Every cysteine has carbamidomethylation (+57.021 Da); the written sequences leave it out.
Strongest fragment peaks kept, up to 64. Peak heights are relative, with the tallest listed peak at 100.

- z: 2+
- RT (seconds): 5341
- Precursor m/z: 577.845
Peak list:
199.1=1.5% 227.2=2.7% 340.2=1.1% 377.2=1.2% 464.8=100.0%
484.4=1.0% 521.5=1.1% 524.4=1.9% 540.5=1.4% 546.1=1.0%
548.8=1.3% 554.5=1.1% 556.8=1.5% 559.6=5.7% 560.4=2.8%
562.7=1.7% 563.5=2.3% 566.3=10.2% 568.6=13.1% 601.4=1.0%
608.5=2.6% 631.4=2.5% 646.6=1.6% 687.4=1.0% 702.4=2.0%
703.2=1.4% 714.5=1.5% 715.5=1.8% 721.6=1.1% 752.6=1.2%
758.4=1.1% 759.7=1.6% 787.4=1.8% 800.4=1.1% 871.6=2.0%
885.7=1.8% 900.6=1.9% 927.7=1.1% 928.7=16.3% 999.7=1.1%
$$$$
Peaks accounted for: y5 at 631.4 | y8 +PEA at 928.7 | y8++ at 464.8 | b2 +IL at 227.2 | b8 at 871.6 | precursor-H2O++ at 568.6
Peptide call: ILPEAYALVR(+10)
Conf.: secure, 99%
Competing matches: none
Mods: a heavy SILAC label on R10; Elemental formula: C48[13C]6H89N9[15N]4O14; Theoretical neutral mass: 1153.6735 Da; Matched intensity: 68%; Bonds covered: 3 of 9; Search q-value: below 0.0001; Source protein: Protein translocase subunit SecA 1 (secA1, A6QF62); Position in protein: 67-76; Organism: Staphylococcus aureus; Measured neutral mass: 1153.675 Da

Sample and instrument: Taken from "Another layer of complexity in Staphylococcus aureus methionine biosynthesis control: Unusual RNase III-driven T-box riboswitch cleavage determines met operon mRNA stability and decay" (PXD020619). Source organism: Staphylococcus aureus subsp. aureus str. Newman. The peptides come from proteins digested with trypsin. How were the ions fragmented? By CID. Expect fragment mass errors of up to 0.5 m/z.